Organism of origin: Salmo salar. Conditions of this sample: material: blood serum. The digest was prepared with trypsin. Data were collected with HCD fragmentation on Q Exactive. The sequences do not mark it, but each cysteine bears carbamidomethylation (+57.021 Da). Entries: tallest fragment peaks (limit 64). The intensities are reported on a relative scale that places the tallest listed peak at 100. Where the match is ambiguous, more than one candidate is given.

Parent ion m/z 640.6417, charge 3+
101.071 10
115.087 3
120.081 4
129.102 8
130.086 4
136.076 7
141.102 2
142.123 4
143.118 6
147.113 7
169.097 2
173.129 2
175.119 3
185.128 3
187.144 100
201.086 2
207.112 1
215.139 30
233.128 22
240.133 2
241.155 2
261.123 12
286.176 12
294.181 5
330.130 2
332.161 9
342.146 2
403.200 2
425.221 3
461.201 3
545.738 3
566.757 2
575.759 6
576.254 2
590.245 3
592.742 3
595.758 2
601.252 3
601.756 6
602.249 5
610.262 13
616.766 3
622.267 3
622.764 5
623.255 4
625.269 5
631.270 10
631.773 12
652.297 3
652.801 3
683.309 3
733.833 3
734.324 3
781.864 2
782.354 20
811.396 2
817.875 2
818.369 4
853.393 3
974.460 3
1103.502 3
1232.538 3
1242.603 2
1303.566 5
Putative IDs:
- TLAAPYAEEYKEQ(deam)MFK: 95%
Chemical formula: C88H130N18O28S | Calculated monoisotopic mass: 1918.9023 Da | Error: +0.5 ppm | Intensity explained: 68% | Cleavages seen: 13 of 15 | Observed mass: 1918.903 Da
Fragment assignments:
101.071 10 ?
115.087 3 ?
120.081 4 imm F
129.102 8 y1-18
130.086 4 y1-17
136.076 7 imm Y
141.102 2 int(AP-28)
142.123 4 ?
143.118 6 ?
147.113 7 y1
169.097 2 int(AP)
173.129 2 ?
175.119 3 ?
185.128 3 int(LA)
187.144 100 a2
201.086 2 int(AE)
207.112 1 ?
215.139 30 b2
233.128 22 int(PY-28)
240.133 2 int(AAP)
241.155 2 ?
261.123 12 int(PY)
286.176 12 b3
294.181 5 y2
330.130 2 int(AEE)
332.161 9 int(APY)
342.146 2 ?
403.200 2 int(AAPY)
425.221 3 y3
461.201 3 int(PYAE)
545.738 3 ?
566.757 2 ?
575.759 6 ?
576.254 2 ?
590.245 3 int(PYAEE)
592.742 3 ?
595.758 2 ?
601.252 3 ?
601.756 6 ?
602.249 5 ?
610.262 13 ?
616.766 3 ?
622.267 3 ?
622.764 5 ?
623.255 4 ?
625.269 5 ?
631.270 10 ?
631.773 12 ?
652.297 3 y10^2
652.801 3 y10^2+i
683.309 3 y5
733.833 3 y11^2
734.324 3 ?
781.864 2 ?
782.354 20 y12^2
811.396 2 y6
817.875 2 y13^2
818.369 4 ?
853.393 3 y14^2
974.460 3 y7
1103.502 3 y8
1232.538 3 y9
1242.603 2 ?
1303.566 5 ?